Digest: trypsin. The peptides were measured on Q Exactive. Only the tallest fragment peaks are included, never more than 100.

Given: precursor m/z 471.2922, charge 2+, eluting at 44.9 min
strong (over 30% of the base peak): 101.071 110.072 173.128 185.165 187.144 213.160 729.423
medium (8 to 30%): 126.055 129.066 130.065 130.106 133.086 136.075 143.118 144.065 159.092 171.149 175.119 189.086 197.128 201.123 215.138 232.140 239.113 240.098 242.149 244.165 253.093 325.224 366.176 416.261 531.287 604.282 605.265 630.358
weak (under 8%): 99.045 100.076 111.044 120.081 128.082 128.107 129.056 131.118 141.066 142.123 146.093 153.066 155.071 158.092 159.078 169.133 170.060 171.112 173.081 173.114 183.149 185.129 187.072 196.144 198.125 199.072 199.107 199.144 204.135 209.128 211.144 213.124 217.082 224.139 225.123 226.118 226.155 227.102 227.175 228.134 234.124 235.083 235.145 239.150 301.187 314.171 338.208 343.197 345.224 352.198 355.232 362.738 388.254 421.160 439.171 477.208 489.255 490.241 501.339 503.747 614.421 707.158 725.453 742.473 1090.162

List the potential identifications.
VLVVDIQR (confidence 0.99)

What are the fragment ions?
imm. Q = 101.071, y1-NH3 = 158.092, y1 = 175.119, a2 = 185.165, b2 = 213.160, int. VVD = 314.171, y3 = 416.261, y4 = 531.287, y5 = 630.358, y6 = 729.423

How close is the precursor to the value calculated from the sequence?
We calculate m/z 471.2926, so the error is -0.8 ppm.